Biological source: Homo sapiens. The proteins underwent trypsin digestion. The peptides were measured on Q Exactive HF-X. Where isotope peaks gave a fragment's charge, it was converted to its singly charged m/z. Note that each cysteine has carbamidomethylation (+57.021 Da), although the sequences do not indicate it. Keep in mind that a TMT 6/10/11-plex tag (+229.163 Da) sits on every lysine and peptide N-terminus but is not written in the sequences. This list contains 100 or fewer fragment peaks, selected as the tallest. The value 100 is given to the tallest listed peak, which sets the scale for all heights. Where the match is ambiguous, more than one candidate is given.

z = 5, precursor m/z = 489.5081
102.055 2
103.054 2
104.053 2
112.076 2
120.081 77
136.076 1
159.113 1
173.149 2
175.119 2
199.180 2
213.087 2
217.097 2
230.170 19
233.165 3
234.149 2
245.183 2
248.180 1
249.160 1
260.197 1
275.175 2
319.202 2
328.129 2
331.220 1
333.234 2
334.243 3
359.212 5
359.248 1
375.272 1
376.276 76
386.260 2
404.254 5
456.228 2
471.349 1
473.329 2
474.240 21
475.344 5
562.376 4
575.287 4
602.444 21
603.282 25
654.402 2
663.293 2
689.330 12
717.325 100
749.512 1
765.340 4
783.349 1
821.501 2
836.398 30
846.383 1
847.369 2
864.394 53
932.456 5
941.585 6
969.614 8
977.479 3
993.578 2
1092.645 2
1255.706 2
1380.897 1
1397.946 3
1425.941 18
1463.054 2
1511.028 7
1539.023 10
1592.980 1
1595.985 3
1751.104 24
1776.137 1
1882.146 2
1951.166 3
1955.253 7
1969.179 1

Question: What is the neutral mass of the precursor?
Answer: The neutral mass is 2442.504 Da, from (m/z − 1.00728) × 5.

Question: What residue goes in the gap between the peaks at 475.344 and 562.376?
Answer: Gap: 87.032 | Match: serine (S) | Residue mass: 87.032

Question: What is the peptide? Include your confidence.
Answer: {"LKGPDVKLPDMSVK": "99%"}

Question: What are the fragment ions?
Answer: 376.28 y1; 475.34 y2; 562.38 y3; 969.61 b5; 1425.94 b7; 1539.02 b8; 1751.10 b10; 1882.15 b11; 941.59 b11^2; 1969.18 b12; 359.25 y1-NH3; 1951.17 b12-H2O; 1397.95 a7; 1511.03 a8; 104.05 Imm-M; 230.17 cleaved tag